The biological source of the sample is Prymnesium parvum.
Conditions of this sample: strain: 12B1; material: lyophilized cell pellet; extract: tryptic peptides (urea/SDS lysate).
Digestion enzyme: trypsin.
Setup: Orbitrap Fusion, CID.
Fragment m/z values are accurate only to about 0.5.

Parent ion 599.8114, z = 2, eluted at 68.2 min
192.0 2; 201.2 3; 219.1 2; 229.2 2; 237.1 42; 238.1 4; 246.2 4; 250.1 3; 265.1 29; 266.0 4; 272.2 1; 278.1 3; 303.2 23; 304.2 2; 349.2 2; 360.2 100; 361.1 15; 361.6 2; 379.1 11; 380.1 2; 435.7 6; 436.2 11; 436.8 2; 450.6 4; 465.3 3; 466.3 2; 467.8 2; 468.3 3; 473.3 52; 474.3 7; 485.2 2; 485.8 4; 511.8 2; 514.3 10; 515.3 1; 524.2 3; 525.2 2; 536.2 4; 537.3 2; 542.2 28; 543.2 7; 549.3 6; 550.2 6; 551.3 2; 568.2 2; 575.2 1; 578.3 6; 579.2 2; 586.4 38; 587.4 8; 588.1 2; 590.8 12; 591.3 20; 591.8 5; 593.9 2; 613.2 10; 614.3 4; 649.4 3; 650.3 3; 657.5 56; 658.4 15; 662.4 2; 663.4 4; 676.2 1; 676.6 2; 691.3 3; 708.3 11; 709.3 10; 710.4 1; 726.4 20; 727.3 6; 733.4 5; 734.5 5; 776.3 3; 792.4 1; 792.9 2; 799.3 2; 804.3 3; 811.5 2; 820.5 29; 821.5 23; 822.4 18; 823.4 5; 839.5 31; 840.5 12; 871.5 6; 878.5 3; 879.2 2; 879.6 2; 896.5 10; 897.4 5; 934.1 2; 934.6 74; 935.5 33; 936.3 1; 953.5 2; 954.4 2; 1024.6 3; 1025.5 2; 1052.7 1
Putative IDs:
- TYNYALIGGAR [99%]
Mass error: -5.0 ppm
Intensity explained: 75%
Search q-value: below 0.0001
Protein match: Cytochrome b-c1 complex subunit Rieske, mitochondrial (AB1Y20_000785, A0AB34KBF1)
Taxon: Prymnesium parvum
Residues the ladder does not order: none
Fragment assignments: a2 at 237.1, y2 at 246.2, b2 at 265.1, y3 at 303.2, y4 at 360.2, y4 M+1 at 361.1, b3 at 379.1, b3 M+1 at 380.1, y9²⁺ at 467.8, y5 at 473.3, y5 M+1 at 474.3, a4 at 514.3, b4-H2O at 524.2, b4 at 542.2, b4 M+1 at 543.2, y10²⁺ at 549.3, y6 at 586.4, y6 M+1 at 587.4, prec-H2O²⁺ at 590.8, b5 at 613.2, b5 M+1 at 614.3, y7 at 657.5, y7 M+1 at 658.4, b6-H2O at 708.3, b6 at 726.4, b6 M+1 at 727.3, y8 at 820.5, b7 at 839.5, b7 M+1 at 840.5, b8-H2O at 878.5, b8 at 896.5, b8 M+1 at 897.4, y9 at 934.6, y9 M+1 at 935.5, b10 at 1024.6, b10 M+1 at 1025.5